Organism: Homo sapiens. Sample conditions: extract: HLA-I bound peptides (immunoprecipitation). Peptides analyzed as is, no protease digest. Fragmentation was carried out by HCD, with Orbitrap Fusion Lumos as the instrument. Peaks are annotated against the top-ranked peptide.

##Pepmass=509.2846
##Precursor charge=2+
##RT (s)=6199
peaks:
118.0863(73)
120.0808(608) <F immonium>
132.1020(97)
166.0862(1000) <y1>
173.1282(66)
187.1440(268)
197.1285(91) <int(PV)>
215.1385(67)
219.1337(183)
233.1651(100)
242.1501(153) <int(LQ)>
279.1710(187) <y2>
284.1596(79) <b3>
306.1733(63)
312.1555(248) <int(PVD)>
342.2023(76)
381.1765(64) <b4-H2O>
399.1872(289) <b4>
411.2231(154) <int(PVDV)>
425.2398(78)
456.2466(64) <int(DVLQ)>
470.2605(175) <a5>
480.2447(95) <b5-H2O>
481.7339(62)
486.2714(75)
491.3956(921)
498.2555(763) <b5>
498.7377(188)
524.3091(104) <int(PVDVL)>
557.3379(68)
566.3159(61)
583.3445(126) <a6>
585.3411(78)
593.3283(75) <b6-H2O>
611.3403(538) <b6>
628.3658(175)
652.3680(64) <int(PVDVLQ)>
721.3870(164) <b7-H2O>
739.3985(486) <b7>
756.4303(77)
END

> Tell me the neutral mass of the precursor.
A neutral mass of 1016.555 Da follows from (m/z − 1.00728) × 2.

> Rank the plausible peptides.
* SPVDVLQIF [99%]

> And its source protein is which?
Protein mono-ADP-ribosyltransferase PARP4 (PARP4, Q9UKK3), residues 407 to 415.